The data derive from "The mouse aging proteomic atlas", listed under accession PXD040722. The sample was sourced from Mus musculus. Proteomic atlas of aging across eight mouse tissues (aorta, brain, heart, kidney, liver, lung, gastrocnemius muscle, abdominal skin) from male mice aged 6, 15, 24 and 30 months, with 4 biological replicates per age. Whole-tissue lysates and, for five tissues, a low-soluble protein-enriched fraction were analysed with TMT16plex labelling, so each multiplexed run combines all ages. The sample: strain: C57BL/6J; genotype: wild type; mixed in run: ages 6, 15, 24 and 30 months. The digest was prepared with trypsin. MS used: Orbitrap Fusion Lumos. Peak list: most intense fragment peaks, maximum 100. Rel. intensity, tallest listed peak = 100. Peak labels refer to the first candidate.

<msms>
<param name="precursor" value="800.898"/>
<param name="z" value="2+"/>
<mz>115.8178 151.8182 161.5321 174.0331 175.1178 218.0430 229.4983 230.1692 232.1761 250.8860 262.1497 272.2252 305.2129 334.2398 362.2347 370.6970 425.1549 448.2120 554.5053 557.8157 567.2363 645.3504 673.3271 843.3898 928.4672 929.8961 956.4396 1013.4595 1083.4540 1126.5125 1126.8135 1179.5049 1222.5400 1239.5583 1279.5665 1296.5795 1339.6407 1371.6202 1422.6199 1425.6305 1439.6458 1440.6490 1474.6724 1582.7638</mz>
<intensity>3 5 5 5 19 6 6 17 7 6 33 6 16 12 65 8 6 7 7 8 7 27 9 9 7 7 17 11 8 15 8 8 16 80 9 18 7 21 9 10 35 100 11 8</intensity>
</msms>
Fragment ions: 1239.5583 (y(12)), 362.2347 (b(1)), 262.1497 (y(2)), 645.3504 (b(4)), 175.1178 (y(1)), 956.4396 (y(9)), 1222.5400 (y(12)-NH3), 305.2129 (whole tag), 1126.5125 (y(11)), 334.2398 (a(1)), 1013.4595 (y(10)), 673.3271 (y(6)), 843.3898 (y(8)), 567.2363 (int P(ox)P(ox)GP(ox)P(ox)G), 1339.6407 (b(11)), 448.2120 (y(4)), 928.4672 (b(7))
Ranked matches:
  (tmtpro)-GP(ox)P(ox)GP(ox)P(ox)GPQGESR, probability 75%
Precursor neutral mass: 1599.781 Da